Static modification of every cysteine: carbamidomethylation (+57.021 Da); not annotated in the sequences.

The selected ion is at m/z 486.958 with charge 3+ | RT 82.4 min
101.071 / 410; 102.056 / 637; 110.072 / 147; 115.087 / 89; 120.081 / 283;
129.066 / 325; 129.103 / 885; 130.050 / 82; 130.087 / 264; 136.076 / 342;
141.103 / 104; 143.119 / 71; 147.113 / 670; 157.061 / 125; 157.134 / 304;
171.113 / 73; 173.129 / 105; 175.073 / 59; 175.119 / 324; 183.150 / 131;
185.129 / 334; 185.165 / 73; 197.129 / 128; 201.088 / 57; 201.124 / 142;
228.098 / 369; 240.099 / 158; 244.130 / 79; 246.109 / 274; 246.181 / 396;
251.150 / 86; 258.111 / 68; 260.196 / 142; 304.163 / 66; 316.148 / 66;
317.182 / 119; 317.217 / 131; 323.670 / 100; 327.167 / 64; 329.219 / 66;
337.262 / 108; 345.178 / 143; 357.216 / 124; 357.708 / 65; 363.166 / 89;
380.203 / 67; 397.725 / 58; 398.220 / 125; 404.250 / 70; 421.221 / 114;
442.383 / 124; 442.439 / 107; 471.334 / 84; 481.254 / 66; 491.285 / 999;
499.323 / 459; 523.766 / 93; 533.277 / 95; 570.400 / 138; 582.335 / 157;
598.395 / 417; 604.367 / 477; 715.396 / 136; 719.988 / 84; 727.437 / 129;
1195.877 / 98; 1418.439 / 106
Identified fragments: y1 (147.113), y2 (246.181), y3 (317.217), y4 (404.250), y5 (491.285), y6 (604.367), b5 (499.323), b6 (598.395), b7 (727.437), y1-H2O (129.103), y1-NH3 (130.087), y7-NH3 (715.396), y7-H2O++ (357.708), b3-H2O (337.262), a6 (570.400), int SSA-H2O (228.098), int SGV (244.130), int SSA (246.109), int SSAV (345.178), int LSGV (357.216), imm. Q (101.071), imm. E (102.056)
Peptide candidates:
1. KLLSGVEQISSAVK (99%)
Modifications: none; Formula: C64H115N17O21; Backbone bonds with an ion: 9 of 13; From protein: Chaperonin GroEL (groEL, A0AA87TFM2); Protein positions: 14-27; Order not fixed by the main ion series: K1-G5

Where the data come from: Conditions of this sample: organism: Treponema sp. T19; material: cell pellet. The digesting enzyme was trypsin. Source instrument: Q Exactive.